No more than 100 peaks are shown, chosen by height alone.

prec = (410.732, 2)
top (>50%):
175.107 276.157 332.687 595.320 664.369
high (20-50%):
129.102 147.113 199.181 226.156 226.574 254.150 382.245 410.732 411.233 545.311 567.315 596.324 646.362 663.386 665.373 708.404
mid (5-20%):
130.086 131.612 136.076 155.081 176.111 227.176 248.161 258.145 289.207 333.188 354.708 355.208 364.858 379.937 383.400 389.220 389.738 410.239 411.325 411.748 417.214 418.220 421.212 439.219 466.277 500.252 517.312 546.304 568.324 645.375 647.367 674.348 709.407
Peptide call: KPGVYT[Formyl]K (likely); or [Formyl]-KPGVYTK (long shot); or K[Formyl]PGVYTK (long shot)
Measured neutral mass: 819.449 Da
What each peak is, taking the likeliest candidate:
mz,ion
129.102,y(1)-H2O
130.086,y(1)-NH3
136.076,Y immonium
147.113,y(1)
226.156,b(2)
254.150,PGV internal
258.145,y(2)-H2O
276.157,y(2)
382.245,b(4)
410.732,parent++
417.214,PGVY internal
418.220,PGVY internal M+1
421.212,y(3)-H2O
439.219,y(3)
517.312,a(5)
545.311,b(5)
595.320,y(5)
596.324,y(5) M+1
646.362,a(6)
647.367,a(6) M+1
674.348,b(6)

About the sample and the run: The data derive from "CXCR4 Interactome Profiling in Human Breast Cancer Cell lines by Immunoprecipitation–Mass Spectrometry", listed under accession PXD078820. Taxon: Homo sapiens. Peptides were generated by digestion with trypsin. Measured on Q Exactive HF (HCD).